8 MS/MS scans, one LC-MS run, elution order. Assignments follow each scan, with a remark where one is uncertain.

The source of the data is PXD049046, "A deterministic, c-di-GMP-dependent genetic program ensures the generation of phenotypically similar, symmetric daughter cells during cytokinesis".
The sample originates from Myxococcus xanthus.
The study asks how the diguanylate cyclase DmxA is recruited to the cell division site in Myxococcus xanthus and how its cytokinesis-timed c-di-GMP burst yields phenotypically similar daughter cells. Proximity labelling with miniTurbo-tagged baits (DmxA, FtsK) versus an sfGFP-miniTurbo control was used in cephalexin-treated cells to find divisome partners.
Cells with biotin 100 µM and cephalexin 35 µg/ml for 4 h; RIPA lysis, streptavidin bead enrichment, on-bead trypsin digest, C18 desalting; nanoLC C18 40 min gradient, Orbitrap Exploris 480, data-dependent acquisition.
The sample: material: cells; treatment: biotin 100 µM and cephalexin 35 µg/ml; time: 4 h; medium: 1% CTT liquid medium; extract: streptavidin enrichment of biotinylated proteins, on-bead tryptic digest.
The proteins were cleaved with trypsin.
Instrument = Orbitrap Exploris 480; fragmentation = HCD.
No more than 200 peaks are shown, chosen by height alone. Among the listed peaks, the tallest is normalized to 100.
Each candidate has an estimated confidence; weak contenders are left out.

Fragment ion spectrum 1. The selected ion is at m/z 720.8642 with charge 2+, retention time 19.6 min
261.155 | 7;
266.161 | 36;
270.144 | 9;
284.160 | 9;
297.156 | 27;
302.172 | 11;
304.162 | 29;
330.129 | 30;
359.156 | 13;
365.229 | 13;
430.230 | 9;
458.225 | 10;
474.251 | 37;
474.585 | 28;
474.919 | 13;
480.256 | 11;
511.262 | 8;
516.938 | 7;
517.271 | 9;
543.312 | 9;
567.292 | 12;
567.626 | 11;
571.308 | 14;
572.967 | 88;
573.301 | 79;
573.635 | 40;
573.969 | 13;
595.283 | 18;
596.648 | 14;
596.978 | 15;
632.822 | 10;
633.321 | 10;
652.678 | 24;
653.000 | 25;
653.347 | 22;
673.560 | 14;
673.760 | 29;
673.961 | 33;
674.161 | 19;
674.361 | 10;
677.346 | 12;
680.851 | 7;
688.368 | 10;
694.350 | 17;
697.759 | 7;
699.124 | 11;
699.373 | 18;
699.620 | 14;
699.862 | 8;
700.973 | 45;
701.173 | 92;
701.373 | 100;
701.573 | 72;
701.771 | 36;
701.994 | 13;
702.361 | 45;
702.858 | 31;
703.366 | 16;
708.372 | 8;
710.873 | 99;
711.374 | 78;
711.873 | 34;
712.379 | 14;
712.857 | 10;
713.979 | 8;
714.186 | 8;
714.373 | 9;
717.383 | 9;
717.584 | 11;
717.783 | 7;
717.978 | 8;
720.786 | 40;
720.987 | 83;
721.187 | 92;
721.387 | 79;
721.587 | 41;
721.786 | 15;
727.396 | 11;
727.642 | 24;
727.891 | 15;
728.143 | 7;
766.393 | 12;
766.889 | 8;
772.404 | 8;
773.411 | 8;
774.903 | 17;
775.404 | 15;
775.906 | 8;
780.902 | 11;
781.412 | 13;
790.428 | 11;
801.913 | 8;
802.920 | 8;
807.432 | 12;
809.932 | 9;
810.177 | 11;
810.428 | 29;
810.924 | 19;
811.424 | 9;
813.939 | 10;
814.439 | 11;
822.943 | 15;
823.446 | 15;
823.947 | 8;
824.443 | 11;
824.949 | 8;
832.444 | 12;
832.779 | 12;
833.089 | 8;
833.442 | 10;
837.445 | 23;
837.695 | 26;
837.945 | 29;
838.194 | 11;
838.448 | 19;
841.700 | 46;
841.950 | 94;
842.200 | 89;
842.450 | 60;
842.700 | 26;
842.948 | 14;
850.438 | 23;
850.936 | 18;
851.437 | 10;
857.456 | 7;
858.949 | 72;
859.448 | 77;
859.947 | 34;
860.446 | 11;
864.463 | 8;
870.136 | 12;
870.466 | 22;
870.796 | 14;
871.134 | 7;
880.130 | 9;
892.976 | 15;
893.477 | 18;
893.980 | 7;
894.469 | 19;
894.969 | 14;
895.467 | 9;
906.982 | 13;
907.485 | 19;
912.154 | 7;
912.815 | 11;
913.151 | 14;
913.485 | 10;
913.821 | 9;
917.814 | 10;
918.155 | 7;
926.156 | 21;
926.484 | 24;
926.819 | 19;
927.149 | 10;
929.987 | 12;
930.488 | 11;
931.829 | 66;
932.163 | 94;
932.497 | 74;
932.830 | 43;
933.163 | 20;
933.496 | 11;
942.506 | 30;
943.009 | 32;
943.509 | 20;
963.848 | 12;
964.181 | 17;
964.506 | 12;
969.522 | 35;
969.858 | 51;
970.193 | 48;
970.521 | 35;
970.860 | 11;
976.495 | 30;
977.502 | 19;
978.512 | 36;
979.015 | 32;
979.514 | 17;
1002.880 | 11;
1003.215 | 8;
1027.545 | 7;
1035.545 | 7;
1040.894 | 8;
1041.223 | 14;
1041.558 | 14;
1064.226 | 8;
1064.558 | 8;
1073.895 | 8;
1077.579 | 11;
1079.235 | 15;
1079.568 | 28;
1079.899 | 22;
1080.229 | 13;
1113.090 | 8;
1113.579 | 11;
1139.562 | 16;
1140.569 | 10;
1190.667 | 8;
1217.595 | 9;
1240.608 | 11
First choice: SLTYGELSTEVNK
Assignment confidence: fairly high, 90%
Assignments: 261.16 (y(2)+) | 284.16 (b(3)-H2O+) | 302.17 (b(3)+) | 677.35 (y(6)+) | 790.43 (y(7)+) | 976.50 (y(9)+) | 977.50 (y(9)+ 13C) | 1139.56 (y(10)+) | 1140.57 (y(10)+ 13C) | 1240.61 (y(11)+)
Likely co-fragmented peptide: VHKDDVLGQLNRPATPAAPAQPAGPRPNAAREER, charge 5, m/z 720.78; its peaks: 304.16 (y(2)+) | 365.23 (b(3)+) | 480.26 (b(4)+) | 595.28 (b(5)+) | 694.35 (b(6)+) | 807.43 (b(7)+) | 864.46 (b(8)+)

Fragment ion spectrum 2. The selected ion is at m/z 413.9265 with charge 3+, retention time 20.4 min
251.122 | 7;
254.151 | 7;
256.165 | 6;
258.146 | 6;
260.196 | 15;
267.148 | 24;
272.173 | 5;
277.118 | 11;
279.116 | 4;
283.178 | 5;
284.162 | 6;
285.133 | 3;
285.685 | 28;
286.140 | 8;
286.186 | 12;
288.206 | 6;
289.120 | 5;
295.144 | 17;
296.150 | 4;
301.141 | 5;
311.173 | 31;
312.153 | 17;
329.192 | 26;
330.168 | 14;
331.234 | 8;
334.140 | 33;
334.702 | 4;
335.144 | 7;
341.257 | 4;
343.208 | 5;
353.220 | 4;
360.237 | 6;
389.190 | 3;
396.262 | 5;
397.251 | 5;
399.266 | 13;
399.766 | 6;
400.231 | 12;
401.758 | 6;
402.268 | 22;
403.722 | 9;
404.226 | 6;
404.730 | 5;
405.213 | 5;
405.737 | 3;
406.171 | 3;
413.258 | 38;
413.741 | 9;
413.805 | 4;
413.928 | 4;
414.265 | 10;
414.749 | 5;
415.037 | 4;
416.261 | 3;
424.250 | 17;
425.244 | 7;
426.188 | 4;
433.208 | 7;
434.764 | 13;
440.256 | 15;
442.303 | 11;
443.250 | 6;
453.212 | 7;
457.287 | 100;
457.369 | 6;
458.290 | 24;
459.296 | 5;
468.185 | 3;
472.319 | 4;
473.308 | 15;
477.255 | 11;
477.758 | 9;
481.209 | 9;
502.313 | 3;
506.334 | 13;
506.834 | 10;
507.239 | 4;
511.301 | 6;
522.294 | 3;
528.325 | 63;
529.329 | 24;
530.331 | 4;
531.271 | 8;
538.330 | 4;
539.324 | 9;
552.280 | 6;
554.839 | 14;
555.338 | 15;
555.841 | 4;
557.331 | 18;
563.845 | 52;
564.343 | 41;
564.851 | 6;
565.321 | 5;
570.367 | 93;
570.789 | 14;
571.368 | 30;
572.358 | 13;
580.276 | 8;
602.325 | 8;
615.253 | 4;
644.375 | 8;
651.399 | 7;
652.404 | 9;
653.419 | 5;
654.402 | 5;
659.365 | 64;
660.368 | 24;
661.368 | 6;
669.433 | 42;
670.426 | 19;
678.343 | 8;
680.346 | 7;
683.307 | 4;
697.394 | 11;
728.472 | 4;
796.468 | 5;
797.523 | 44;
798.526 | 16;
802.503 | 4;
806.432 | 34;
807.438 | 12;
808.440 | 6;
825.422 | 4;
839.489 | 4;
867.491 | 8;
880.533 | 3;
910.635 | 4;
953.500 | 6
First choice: IDTIKVPAAALK
Assignment confidence: high, 99%
Assignments: 256.17 (int(AAL)) | 260.20 (y(2)+) | 285.69 (y(6)++) | 286.19 (y(6)++ 13C) | 311.17 (int(PAAA)) | 312.15 (b(3)-H2O+) | 330.17 (b(3)+) | 331.23 (y(3)+) | 341.26 (int(IKV)) | 396.26 (int(KVPA)) | 399.27 (y(8)++) | 399.77 (y(8)++ 13C) | 402.27 (y(4)+) | 413.93 (parent+++) | 425.24 (b(4)-H2O+) | 442.30 (int(TIKV)) | 443.25 (b(4)+) | 473.31 (y(5)+) | 506.33 (y(10)++) | 506.83 (y(10)++ 13C) | 538.33 (b(11)-H2O++) | 554.84 (y(11)-H2O++) | 555.34 (y(11)-NH3++) | 555.84 (y(11)-NH3++ 13C) | 563.85 (y(11)++) | 564.34 (y(11)++ 13C) | 570.37 (y(6)+) | 571.37 (y(6)+ 13C) | 652.40 (b(6)-H2O+) | 669.43 (y(7)+) | 670.43 (b(6)+) | 797.52 (y(8)+) | 798.53 (y(8)+ 13C)
Likely co-fragmented peptide: VGEFFMAPGRK, charge 3, m/z 413.55; its peaks: 286.14 (b(3)+) | 360.24 (y(3)+) | 433.21 (b(4)+) | 457.29 (y(4)+) | 528.33 (y(5)+) | 580.28 (b(5)+) | 659.37 (y(6)+) | 806.43 (y(7)+) | 953.50 (y(8)+)

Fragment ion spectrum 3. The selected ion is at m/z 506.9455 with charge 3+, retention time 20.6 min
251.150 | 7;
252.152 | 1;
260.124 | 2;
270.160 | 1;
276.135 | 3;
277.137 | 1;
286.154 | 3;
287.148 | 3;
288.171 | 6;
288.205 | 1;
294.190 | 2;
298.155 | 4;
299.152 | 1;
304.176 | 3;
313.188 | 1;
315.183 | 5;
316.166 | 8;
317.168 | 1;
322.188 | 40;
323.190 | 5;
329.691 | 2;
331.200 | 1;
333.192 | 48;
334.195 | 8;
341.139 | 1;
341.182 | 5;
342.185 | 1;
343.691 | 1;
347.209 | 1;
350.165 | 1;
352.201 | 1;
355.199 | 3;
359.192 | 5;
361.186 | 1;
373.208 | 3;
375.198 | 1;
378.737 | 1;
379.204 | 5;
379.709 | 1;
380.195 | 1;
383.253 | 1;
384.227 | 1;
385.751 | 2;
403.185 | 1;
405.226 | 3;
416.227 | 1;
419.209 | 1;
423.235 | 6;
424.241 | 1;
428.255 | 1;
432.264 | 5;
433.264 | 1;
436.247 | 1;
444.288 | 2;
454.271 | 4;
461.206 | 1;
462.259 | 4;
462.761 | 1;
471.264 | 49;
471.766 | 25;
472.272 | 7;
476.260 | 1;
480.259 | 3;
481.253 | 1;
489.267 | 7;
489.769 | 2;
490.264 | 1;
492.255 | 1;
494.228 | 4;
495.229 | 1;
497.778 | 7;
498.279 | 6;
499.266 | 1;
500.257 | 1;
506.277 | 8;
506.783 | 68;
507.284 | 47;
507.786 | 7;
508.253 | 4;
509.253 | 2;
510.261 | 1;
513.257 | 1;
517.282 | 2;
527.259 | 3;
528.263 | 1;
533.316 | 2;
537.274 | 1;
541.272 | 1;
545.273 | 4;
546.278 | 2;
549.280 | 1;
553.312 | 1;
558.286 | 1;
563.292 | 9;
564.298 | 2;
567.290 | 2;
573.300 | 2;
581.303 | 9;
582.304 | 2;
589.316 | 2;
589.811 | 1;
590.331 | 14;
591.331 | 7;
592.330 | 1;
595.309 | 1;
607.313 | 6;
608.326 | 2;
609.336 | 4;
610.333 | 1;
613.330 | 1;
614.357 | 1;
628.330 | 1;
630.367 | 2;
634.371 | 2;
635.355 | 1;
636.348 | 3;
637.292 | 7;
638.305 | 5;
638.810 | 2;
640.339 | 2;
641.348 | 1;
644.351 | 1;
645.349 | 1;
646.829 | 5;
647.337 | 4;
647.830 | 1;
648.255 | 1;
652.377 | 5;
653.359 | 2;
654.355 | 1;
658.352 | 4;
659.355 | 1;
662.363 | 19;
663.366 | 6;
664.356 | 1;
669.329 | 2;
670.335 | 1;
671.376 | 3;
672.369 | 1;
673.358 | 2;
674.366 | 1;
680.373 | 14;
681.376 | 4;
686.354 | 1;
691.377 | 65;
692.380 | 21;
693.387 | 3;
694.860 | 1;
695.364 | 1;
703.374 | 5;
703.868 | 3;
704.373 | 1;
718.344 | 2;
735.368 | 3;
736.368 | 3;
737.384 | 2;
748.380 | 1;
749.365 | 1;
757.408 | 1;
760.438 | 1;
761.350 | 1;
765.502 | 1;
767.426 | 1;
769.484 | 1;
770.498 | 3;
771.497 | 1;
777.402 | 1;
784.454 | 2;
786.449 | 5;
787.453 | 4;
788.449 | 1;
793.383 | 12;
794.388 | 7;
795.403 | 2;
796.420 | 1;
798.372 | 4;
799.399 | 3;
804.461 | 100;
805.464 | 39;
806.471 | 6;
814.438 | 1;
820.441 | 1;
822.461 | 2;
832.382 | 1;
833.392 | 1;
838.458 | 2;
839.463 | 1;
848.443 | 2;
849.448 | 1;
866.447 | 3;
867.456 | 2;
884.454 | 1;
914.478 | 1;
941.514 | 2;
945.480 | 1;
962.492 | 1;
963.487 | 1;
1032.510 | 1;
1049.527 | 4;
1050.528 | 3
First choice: LLDKSNLQLDMTK
Assignment confidence: fairly high, 90%
Assignments: 270.16 (b(5)-H2O++) | 361.19 (y(3)-H2O+) | 379.20 (y(3)+) | 494.23 (y(4)+) | 495.23 (y(4)+ 13C) | 589.32 (y(10)++) | 607.31 (y(5)+) | 636.35 (b(11)++) | 638.31 (y(11)-NH3++) | 638.81 (y(11)-NH3++ 13C) | 646.83 (y(11)++) | 653.36 (b(6)-H2O+) | 671.38 (b(6)+) | 694.86 (y(12)-NH3++) | 695.36 (y(12)-NH3++ 13C) | 703.37 (y(12)++) | 718.34 (y(6)-NH3+) | 735.37 (y(6)+) | 736.37 (y(6)+ 13C) | 767.43 (b(7)-NH3+) | 784.45 (b(7)+) | 848.44 (y(7)+) | 849.45 (y(7)+ 13C) | 945.48 (y(8)-NH3+) | 962.49 (y(8)+) | 963.49 (y(8)+ 13C) | 1032.51 (y(9)-NH3+) | 1049.53 (y(9)+) | 1050.53 (y(9)+ 13C)

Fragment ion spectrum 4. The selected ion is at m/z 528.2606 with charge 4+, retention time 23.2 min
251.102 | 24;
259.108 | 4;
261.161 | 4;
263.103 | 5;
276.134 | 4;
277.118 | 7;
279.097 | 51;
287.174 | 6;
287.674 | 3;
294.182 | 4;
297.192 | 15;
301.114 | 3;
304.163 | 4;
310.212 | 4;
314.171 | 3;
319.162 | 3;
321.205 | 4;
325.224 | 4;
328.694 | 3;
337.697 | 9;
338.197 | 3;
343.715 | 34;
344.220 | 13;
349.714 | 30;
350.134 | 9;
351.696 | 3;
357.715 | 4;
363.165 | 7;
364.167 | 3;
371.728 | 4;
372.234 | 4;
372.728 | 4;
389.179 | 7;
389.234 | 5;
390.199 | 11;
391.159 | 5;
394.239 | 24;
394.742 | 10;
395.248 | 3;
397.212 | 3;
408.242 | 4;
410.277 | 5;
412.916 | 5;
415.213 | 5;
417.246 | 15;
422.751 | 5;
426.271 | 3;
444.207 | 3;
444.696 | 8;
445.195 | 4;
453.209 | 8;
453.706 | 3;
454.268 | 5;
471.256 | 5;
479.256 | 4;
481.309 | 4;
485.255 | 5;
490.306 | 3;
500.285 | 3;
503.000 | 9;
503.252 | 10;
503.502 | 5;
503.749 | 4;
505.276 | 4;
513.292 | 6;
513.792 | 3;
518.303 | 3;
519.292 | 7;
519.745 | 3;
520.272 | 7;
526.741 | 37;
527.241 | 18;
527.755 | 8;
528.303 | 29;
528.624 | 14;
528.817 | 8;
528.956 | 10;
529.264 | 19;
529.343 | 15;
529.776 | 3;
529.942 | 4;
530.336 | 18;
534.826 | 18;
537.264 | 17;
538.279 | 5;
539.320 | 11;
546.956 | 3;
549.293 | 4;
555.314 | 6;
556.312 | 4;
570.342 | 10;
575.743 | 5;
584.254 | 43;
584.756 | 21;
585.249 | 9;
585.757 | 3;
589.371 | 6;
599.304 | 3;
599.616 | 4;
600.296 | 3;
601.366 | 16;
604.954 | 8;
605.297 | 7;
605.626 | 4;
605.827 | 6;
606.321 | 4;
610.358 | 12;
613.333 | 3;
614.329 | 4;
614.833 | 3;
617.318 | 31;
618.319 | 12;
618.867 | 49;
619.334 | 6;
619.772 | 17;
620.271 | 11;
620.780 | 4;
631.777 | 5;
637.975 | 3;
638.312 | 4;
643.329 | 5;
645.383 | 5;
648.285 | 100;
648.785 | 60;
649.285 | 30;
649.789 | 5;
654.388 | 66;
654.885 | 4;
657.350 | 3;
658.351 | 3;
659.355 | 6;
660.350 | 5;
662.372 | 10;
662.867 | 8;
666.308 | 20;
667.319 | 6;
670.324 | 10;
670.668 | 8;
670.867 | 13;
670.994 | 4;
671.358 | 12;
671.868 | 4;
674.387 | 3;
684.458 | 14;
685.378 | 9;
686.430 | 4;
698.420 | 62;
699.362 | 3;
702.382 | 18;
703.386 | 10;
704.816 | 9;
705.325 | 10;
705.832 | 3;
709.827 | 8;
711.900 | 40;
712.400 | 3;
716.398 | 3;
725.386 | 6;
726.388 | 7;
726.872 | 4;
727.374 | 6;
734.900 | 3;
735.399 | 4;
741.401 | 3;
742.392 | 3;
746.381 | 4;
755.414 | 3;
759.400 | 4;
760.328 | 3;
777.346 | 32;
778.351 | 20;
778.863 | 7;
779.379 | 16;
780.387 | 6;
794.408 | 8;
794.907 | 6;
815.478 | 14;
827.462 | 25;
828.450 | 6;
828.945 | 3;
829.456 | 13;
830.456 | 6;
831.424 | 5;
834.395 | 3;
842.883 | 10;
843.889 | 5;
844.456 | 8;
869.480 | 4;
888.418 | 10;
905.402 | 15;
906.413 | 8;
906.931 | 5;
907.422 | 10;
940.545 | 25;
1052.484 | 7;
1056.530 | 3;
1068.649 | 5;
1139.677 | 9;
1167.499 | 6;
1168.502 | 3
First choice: TPVKEFLGADFQC(cam)PRC(cam)GK
Assignment confidence: high, 99%
Assignments: 325.22 (int(PVK)) | 351.70 (b(6)++) | 389.18 (y(6)++) | 391.16 (int(DFQ)) | 408.24 (b(7)++) | 426.27 (b(4)+) | 444.70 (y(7)-NH3++) | 445.20 (y(7)-NH3++ 13C) | 453.21 (y(7)++) | 454.27 (int(PVKE)) | 503.00 (y(17)++++) | 503.25 (y(17)++++ 13C) | 503.50 (y(17)++++ 13C2) | 503.75 (y(17)++++ 13C3) | 520.27 (y(4)+) | 538.28 (b(5)-NH3+) | 555.31 (b(5)+) | 575.74 (y(9)-NH3++) | 584.25 (y(9)++) | 584.76 (y(9)++ 13C) | 600.30 (y(5)-NH3+) | 604.95 (y(15)+++) | 617.32 (y(5)+) | 618.32 (y(5)+ 13C) | 619.77 (y(10)++) | 620.27 (y(10)++ 13C) | 637.98 (y(16)+++) | 638.31 (y(16)+++ 13C) | 648.29 (y(11)++) | 648.79 (y(11)++ 13C) | 649.29 (y(11)++ 13C2) | 649.79 (y(11)++ 13C3) | 670.32 (y(17)+++) | 674.39 (a(6)+) | 702.38 (b(6)+) | 703.39 (b(6)+ 13C) | 704.82 (y(12)++) | 760.33 (y(6)-NH3+) | 777.35 (y(6)+) | 778.35 (y(6)+ 13C) | 815.48 (b(7)+) | 842.88 (y(14)++) | 905.40 (y(7)+) | 906.41 (y(7)+ 13C) | 906.93 (y(15)++) | 1052.48 (y(8)+) | 1167.50 (y(9)+) | 1168.50 (y(9)+ 13C)
Likely co-fragmented peptide: EFLEFADGK, charge 2, m/z 528.26; its peaks: 277.12 (b(2)+) | 319.16 (y(3)+) | 390.20 (y(4)+) | 537.26 (y(5)+) | 666.31 (y(6)+)

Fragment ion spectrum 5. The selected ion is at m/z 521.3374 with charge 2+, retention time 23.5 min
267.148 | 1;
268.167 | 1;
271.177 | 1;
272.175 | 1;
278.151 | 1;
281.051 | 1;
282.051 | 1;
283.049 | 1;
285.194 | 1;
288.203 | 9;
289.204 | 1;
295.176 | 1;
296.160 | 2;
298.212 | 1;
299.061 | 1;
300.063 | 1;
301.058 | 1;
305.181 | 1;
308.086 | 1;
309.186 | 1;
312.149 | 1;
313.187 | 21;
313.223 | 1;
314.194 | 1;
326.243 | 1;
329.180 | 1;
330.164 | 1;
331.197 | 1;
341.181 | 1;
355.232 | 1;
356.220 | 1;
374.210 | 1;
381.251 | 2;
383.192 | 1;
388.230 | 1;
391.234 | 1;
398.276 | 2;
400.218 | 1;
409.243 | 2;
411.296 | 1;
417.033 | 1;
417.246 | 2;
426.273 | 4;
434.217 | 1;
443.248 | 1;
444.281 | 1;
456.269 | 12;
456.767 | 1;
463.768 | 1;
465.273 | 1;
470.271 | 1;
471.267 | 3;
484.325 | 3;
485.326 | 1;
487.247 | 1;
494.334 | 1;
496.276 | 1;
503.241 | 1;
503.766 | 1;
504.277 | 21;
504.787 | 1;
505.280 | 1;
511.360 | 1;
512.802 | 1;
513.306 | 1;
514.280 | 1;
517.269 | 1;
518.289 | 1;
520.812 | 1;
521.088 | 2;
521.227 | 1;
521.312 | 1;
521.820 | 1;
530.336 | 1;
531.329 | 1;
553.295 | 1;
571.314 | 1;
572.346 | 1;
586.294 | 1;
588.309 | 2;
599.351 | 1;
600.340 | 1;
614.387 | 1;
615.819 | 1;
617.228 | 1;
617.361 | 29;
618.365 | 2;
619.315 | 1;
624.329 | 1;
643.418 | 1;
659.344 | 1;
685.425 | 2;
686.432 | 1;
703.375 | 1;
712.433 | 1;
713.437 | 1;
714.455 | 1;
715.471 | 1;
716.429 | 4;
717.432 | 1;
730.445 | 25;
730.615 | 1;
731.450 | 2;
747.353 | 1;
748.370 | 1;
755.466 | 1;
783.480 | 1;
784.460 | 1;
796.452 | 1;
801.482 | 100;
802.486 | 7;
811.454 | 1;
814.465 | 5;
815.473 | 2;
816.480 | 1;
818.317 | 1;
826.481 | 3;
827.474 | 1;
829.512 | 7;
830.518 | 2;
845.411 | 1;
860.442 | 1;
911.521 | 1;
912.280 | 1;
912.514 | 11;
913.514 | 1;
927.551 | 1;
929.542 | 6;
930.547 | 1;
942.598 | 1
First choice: VLLVVNVASK
Assignment confidence: fairly high, 90%
Assignments: 305.18 (y(3)+) | 309.19 (y(6)++) | 326.24 (b(3)+) | 518.29 (y(5)+) | 599.35 (y(6)-H2O+) | 600.34 (y(6)-NH3+) | 617.36 (y(6)+) | 618.37 (y(6)+ 13C) | 716.43 (y(7)+) | 717.43 (y(7)+ 13C) | 829.51 (y(8)+) | 830.52 (y(8)+ 13C) | 942.60 (y(9)+)
Likely co-fragmented peptide: LQALISEIR, charge 2, m/z 521.82; its peaks: 288.20 (y(2)+) | 313.19 (b(3)+) | 417.25 (y(3)+) | 426.27 (b(4)+) | 504.28 (y(4)+) | 730.45 (y(6)+) | 801.48 (y(7)+) | 929.54 (y(8)+)

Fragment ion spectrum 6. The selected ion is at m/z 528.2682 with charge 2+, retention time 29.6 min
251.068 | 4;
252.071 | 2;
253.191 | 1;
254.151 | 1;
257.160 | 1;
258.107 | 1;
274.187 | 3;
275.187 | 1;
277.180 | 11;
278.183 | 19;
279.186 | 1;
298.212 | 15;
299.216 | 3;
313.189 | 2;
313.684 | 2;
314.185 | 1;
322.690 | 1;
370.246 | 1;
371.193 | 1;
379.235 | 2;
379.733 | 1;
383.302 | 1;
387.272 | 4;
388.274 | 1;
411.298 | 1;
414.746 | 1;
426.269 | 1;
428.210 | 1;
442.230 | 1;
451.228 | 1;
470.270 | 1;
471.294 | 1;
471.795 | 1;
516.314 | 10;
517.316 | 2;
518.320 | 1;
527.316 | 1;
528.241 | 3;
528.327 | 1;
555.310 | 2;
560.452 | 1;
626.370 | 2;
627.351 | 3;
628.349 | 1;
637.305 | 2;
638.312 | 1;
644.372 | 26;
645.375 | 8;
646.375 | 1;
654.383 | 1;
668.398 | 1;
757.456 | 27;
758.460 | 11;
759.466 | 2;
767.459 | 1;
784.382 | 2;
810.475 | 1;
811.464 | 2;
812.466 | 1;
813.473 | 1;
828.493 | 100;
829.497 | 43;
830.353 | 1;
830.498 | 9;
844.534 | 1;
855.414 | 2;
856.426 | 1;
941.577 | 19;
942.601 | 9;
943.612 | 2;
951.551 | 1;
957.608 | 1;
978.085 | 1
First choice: LSAFWFER
Assignment confidence: fairly high, 90%
Assignments: 254.15 (b(3)-H2O+) | 428.21 (y(6)++) | 451.23 (y(3)+) | 637.31 (y(4)+) | 638.31 (y(4)+ 13C) | 784.38 (y(5)+) | 855.41 (y(6)+)
Likely co-fragmented peptide: ILALQELVR, charge 2, m/z 527.83; its peaks: 274.19 (y(2)+) | 298.21 (b(3)+) | 387.27 (y(3)+) | 411.30 (b(4)+) | 516.31 (y(4)+) | 644.37 (y(5)+) | 668.40 (b(6)+) | 757.46 (y(6)+) | 828.49 (y(7)+) | 941.58 (y(8)+)

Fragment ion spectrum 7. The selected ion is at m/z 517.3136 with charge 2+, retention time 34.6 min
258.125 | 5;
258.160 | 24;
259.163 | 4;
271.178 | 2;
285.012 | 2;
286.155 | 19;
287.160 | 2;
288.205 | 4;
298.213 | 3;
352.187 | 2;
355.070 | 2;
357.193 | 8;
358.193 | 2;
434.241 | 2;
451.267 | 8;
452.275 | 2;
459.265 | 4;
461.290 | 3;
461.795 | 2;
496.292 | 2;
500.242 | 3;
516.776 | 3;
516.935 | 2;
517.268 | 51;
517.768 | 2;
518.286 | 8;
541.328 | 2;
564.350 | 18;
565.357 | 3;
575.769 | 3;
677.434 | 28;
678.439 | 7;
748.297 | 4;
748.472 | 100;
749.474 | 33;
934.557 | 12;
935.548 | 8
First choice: VWALLYLR
Assignment confidence: high, 99%
Assignments: 258.13 (int(WA)) | 258.16 (a(2)+) | 259.16 (a(2)+ 13C) | 271.18 (y(2)-NH3+) | 286.16 (b(2)+) | 287.16 (b(2)+ 13C) | 288.21 (y(2)+) | 298.21 (int(ALL)) | 357.19 (b(3)+) | 358.19 (b(3)+ 13C) | 434.24 (y(3)-NH3+) | 451.27 (y(3)+) | 459.27 (y(7)-NH3++) | 564.35 (y(4)+) | 565.36 (y(4)+ 13C) | 677.43 (y(5)+) | 678.44 (y(5)+ 13C) | 748.47 (y(6)+) | 749.47 (y(6)+ 13C) | 934.56 (y(7)+)

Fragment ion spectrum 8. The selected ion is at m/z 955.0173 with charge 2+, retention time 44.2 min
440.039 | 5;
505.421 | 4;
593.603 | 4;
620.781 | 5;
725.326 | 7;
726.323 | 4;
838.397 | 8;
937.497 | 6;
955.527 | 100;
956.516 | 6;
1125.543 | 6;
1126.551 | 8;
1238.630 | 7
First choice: TTLLELISTVLGSDFSGR
Assignment confidence: low, 60%
Assignments: 725.33 (y(7)+) | 726.32 (y(7)+ 13C) | 838.40 (y(8)+) | 1125.54 (y(11)+) | 1126.55 (y(11)+ 13C) | 1238.63 (y(12)+)